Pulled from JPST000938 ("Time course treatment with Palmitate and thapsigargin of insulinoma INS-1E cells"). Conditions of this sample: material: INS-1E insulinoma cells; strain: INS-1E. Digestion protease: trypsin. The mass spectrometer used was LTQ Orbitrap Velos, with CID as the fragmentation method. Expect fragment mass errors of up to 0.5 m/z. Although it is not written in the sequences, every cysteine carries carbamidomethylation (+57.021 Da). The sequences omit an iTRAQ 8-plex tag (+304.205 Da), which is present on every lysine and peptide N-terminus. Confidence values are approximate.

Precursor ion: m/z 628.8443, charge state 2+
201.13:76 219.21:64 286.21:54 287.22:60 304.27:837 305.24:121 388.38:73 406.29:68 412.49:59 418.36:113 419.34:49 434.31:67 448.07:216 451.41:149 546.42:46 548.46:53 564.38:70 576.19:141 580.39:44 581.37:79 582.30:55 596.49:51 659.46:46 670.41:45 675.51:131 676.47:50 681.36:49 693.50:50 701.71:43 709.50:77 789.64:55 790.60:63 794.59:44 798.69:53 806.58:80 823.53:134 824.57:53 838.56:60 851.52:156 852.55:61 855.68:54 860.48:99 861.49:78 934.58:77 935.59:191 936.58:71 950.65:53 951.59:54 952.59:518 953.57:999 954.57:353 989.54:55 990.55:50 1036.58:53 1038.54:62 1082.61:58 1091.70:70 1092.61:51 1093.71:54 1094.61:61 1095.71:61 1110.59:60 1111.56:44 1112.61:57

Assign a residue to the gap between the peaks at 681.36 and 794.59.
Difference 113.23, in line with leucine or isoleucine (L/I) (residue mass 113.08).

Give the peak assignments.
y2+: 304.27
y5+: 681.36
y6+: 794.59
y7+: 851.52
b1+: 406.29
b4+: 675.51
b5+: 838.56
b6+: 953.57
b7+: 1082.61
y2-H2O+: 286.21
y2-NH3+: 287.22
y4-H2O+: 564.38
b6-H2O+: 935.59
a3+: 548.46
b4+ 13C: 676.47
y7+ 13C: 852.55
b6-H2O+ 13C: 936.58
b6+ 13C: 954.57

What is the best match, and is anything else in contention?
1) TGLVYDER (near certain)